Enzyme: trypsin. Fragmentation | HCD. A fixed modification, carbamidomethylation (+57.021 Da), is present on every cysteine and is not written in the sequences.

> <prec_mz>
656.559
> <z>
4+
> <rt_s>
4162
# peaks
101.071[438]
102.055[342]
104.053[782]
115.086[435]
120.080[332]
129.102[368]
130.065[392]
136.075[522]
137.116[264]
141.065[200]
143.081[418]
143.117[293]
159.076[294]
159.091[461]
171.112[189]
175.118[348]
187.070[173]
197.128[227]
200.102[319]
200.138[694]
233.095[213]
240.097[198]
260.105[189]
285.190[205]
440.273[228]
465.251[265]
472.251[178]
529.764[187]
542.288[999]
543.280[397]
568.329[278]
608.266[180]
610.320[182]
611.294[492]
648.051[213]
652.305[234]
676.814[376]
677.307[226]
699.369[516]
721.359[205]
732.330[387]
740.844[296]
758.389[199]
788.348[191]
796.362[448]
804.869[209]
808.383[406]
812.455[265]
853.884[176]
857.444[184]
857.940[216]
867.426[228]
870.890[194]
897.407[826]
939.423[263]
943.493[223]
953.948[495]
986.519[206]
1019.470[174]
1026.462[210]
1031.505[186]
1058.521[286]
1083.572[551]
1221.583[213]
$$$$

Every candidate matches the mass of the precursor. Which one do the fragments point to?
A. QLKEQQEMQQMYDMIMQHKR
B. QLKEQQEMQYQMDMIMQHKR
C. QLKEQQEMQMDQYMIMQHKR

Best fit: A

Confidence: almost certain, 99%
Fragment matches: 175.12: y1, 440.27: y3, 568.33: y4, 699.37: y5, 812.46: y6, 943.49: y7, 472.25: y7 2+, 1058.52: y8, 529.76: y8 2+, 1221.58: y9, 611.29: y9 2+, 676.81: y10 2+, 740.84: y11 2+, 804.87: y12 2+, 732.33: y11-NH3 2+, 796.36: y12-NH3 2+, 610.32: b5-NH3, 867.43: b7-NH3, 101.07: a1, 652.31: prec-NH3 4+, 102.06: Imm-E, 104.05: Imm-M, 136.08: Imm-Y